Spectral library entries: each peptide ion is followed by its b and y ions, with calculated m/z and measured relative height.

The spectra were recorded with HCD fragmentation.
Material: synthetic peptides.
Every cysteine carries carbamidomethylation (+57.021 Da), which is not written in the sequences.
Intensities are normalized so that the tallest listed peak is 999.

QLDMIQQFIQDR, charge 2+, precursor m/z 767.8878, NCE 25
175.119: 90 (y1) / 242.150: 240 (b2) / 290.146: 150 (y2) / 357.177: 160 (b3)
418.204: 350 (y3) / 488.217: 190 (b4) / 524.283: 30 (y8++) / 531.289: 240 (y4)
589.803: 30 (y9++) / 601.301: 110 (b5) / 678.357: 360 (y5) / 729.360: 30 (b6)
806.416: 480 (y6) / 934.474: 999 (y7) / 1004.487: 30 (b8) / 1047.558: 340 (y8)
1117.571: 30 (b9) / 1178.599: 150 (y9) / 1293.626: 480 (y10)

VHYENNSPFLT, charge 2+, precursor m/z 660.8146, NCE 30
120.066: 240 (y1) / 233.150: 480 (y2) / 237.135: 320 (b2) / 379.167: 40 (b6++)
400.198: 170 (b3) / 422.683: 270 (b7++) / 471.209: 130 (b8++) / 477.271: 220 (y4)
529.241: 120 (b4) / 544.743: 70 (b9++) / 643.283: 150 (b5) / 757.326: 290 (b6)
792.389: 200 (y7) / 844.358: 789 (b7) / 1088.480: 999 (b9) / 1201.564: 70 (b10)

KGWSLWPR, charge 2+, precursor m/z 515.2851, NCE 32
175.119: 70 (y1) / 186.124: 70 (b2) / 272.172: 160 (y2) / 372.203: 70 (b3)
458.251: 150 (y3) / 571.335: 150 (y4) / 572.319: 60 (b5) / 658.367: 440 (y5)
758.398: 40 (b6) / 844.446: 320 (y6) / 901.468: 999 (y7)

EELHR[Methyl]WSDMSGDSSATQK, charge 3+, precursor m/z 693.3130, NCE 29
147.113: 320 (y1) / 259.092: 380 (b2) / 376.219: 110 (y3) / 433.219: 110 (b6++)
476.735: 130 (b7++) / 534.249: 679 (b8++) / 599.769: 160 (b9++) / 621.320: 460 (y6)
643.285: 130 (b10++) / 729.309: 200 (b12++) / 785.352: 190 (y14++) / 793.369: 629 (y8)
816.341: 170 (b14++) / 853.881: 410 (y15++) / 880.401: 999 (y9) / 910.423: 529 (y16++)
1011.441: 430 (y10)

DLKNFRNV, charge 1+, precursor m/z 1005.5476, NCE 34
229.118: 20 (b2) / 232.129: 20 (y2) / 357.213: 70 (b3) / 388.230: 80 (y3)
471.256: 190 (b4) / 535.299: 100 (y4) / 618.325: 110 (b5) / 649.342: 60 (y5)
774.426: 270 (b6) / 777.437: 40 (y6) / 888.469: 100 (b7) / 890.521: 999 (y7)

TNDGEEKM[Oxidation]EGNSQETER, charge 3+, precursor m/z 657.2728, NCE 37
175.119: 609 (y1) / 203.108: 40 (y3++) / 216.098: 819 (b2) / 304.162: 190 (y2)
331.125: 230 (b3) / 331.659: 20 (y5++) / 375.175: 20 (y6++) / 388.146: 30 (b4)
405.209: 739 (y3) / 534.252: 999 (y4) / 662.310: 619 (y5) / 662.794: 170 (y11++)
727.315: 90 (y12++) / 749.342: 919 (y6) / 774.326: 70 (b7) / 791.836: 20 (y13++)
820.347: 170 (y14++) / 863.385: 410 (y7) / 877.860: 140 (y15++) / 920.407: 769 (y8)
934.882: 30 (y16++) / 1049.449: 589 (y9) / 1107.426: 20 (b10) / 1196.485: 210 (y10)
1324.580: 30 (y11)

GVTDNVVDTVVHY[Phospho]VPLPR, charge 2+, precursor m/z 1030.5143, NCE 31
175.119: 230 (y1) / 272.172: 859 (y2) / 482.309: 879 (y4) / 581.377: 230 (y5)
586.283: 230 (b6) / 688.342: 120 (y11++) / 737.876: 170 (y12++) / 824.407: 490 (y6)
952.469: 170 (y16++) / 961.466: 949 (y7) / 1060.534: 999 (y8) / 1159.602: 400 (y9)
1260.650: 569 (y10) / 1375.677: 599 (y11) / 1474.745: 549 (y12) / 1479.652: 310 (b13)

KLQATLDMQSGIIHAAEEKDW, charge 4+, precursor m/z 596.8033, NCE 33
205.097: 574 (y1) / 242.186: 106 (b2) / 271.668: 53 (b5++) / 320.124: 446 (y2)
370.245: 287 (b3) / 385.724: 64 (b7++) / 441.282: 181 (b4) / 448.219: 234 (y3)
451.244: 21 (b8++) / 452.558: 11 (y12+++) / 493.222: 361 (y8++) / 495.244: 21 (y13+++)
538.924: 11 (y14+++) / 542.330: 330 (b5) / 549.764: 202 (y9++) / 558.790: 21 (b10++)
577.262: 128 (y4) / 606.306: 53 (y10++) / 634.817: 244 (y11++) / 655.414: 159 (b6)
678.333: 521 (y12++) / 706.304: 64 (y5) / 742.362: 85 (y13++) / 770.441: 999 (b7)
777.341: 117 (y6) / 807.883: 32 (y14++) / 848.378: 181 (y7) / 865.396: 32 (y15++)
901.481: 117 (b8) / 985.437: 149 (y8) / 1029.540: 11 (b9) / 1098.521: 43 (y9)

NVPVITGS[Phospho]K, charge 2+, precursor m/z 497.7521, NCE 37
147.113: 829 (y1) / 214.119: 909 (b2) / 311.171: 100 (b3) / 314.111: 100 (y2)
472.180: 430 (y4) / 585.264: 460 (y5) / 781.386: 999 (y7)

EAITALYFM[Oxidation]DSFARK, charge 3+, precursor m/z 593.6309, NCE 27
147.113: 20 (y1) / 201.087: 160 (b2) / 303.214: 20 (y2) / 304.679: 10 (y5++)
314.171: 30 (b3) / 374.251: 20 (y3) / 415.219: 10 (b4) / 435.711: 20 (y7++)
486.256: 20 (b5) / 509.245: 150 (y8++) / 521.319: 20 (y4) / 590.776: 440 (y9++)
608.352: 80 (y5) / 647.318: 669 (y10++) / 682.837: 689 (y11++) / 723.378: 80 (y6)
733.361: 999 (y12++) / 789.903: 260 (y13++) / 825.421: 40 (y14++) / 870.414: 70 (y7)
1017.482: 100 (y8) / 1180.546: 60 (y9)